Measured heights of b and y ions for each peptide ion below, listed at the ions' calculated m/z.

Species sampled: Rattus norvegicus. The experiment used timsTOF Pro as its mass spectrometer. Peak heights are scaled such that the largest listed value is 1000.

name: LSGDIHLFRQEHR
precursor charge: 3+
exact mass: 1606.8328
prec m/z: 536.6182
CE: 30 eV
258.14 : 633 b3 | 363.19 : 523 y5^2+ | 493.27 : 609 y7^2+ | 561.80 : 414 y8^2+ | 618.34 : 508 y9^2+ |
623.31 : 391 b6 | 747.88 : 1000 y12^2+ | 985.53 : 445 y7 | 1122.59 : 398 y8 | 1235.68 : 398 y9

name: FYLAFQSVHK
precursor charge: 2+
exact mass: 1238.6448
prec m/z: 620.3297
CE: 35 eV
284.17 : 434 y2 | 311.14 : 799 b2 | 424.22 : 849 b3 | 470.27 : 346 y4 | 495.26 : 138 b4 |
598.33 : 396 y5 | 745.40 : 1000 y6 | 816.44 : 629 y7 | 929.52 : 956 y8 | 1092.58 : 220 y9

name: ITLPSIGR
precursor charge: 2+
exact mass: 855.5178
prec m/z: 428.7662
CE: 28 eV
232.14 : 395 y2 | 345.22 : 319 y3 | 432.26 : 492 y4 | 512.31 : 49 b5 | 529.31 : 1000 y5 |
642.39 : 416 y6 | 743.44 : 422 y7

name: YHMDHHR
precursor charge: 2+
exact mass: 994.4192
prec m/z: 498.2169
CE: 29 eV
301.13 : 889 b2 | 312.18 : 544 y2 | 432.17 : 789 b3 | 449.24 : 589 y3 | 547.20 : 833 b4 |
564.26 : 122 y4 | 695.30 : 1000 y5

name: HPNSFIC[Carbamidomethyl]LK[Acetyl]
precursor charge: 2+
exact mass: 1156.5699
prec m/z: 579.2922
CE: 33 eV
235.12 : 519 b2 | 302.21 : 506 y2 | 436.19 : 778 b4 | 462.24 : 420 y3 | 583.26 : 815 b5 |
696.35 : 1000 b6 | 809.42 : 235 y6 | 856.38 : 432 b7 | 923.47 : 716 y7 | 969.46 : 469 b8

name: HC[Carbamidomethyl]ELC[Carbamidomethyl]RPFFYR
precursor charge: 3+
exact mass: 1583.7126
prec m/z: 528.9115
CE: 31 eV
298.10 : 743 b2 | 427.14 : 974 b3 | 523.26 : 425 y7^2+ | 540.22 : 89 b4 | 579.80 : 540 y8^2+ |
632.32 : 690 y4 | 644.32 : 522 y9^2+ | 724.33 : 796 y10^2+ | 729.37 : 1000 y5

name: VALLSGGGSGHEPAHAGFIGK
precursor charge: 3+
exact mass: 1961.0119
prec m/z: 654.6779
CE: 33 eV
284.20 : 457 b3 | 317.22 : 423 y3 | 397.28 : 270 b4 | 449.25 : 178 y9^2+ | 484.31 : 307 b5 |
521.31 : 245 y5 | 592.35 : 353 y6 | 610.81 : 87 y12^2+ | 654.33 : 212 y13^2+ | 682.84 : 353 y14^2+ |
711.35 : 320 y15^2+ | 729.40 : 174 y7 | 739.86 : 448 y16^2+ | 783.38 : 1000 y17^2+ | 800.44 : 245 y8 |
839.92 : 357 y18^2+ | 879.95 : 295 b19^2+ | 896.46 : 461 y19^2+ | 897.49 : 349 y9 | 931.98 : 328 y20^2+ |
1026.54 : 166 y10 | 1233.62 : 95 b14

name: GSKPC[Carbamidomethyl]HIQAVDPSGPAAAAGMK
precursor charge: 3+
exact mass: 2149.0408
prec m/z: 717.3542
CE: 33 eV
479.24 : 733 y11^2+ | 536.76 : 1000 y12^2+ | 539.78 : 433 b10^2+ | 597.29 : 600 b11^2+ | 645.82 : 642 b12^2+ |
689.33 : 425 b13^2+ | 716.38 : 200 y8 | 773.40 : 292 y9 | 860.43 : 825 y10 | 908.44 : 92 b8 |
957.48 : 492 y11 | 1072.51 : 175 y12 | 1078.55 : 625 b10 | 1193.57 : 367 b11 | 1434.68 : 308 b14

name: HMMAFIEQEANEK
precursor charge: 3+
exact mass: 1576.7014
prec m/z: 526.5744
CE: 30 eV
390.20 : 782 y3 | 400.15 : 707 b3 | 461.24 : 489 y4 | 471.18 : 925 b4 | 590.28 : 1000 y5 |
618.25 : 361 b5 | 718.34 : 391 y6 | 731.34 : 639 b6 | 847.38 : 278 y7 | 860.38 : 301 b7 |
960.46 : 444 y8

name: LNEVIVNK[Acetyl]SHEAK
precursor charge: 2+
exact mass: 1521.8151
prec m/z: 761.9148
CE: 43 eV
218.15 : 520 y2 | 357.18 : 1000 b3 | 456.25 : 559 b4 | 484.25 : 435 y4 | 571.28 : 532 y5 |
668.40 : 312 b6 | 741.39 : 396 y6 | 855.43 : 370 y7 | 952.55 : 331 b8 | 954.50 : 799 y8 |
1067.58 : 552 y9 | 1166.65 : 403 y10 | 1295.70 : 247 y11 | 1409.74 : 156 y12

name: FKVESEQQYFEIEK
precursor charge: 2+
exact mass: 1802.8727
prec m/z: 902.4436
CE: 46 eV
276.16 : 1000 y2 | 276.17 : 770 b2 | 375.24 : 620 b3 | 504.28 : 450 b4 | 518.28 : 330 y4 |
665.35 : 540 y5 | 720.36 : 500 b6 | 828.41 : 720 y6 | 956.47 : 510 y7 | 976.47 : 590 b8 |
1084.53 : 350 y8 | 1139.54 : 100 b9 | 1213.57 : 260 y9 | 1300.61 : 530 y10 | 1429.65 : 490 y11 |
1528.72 : 240 y12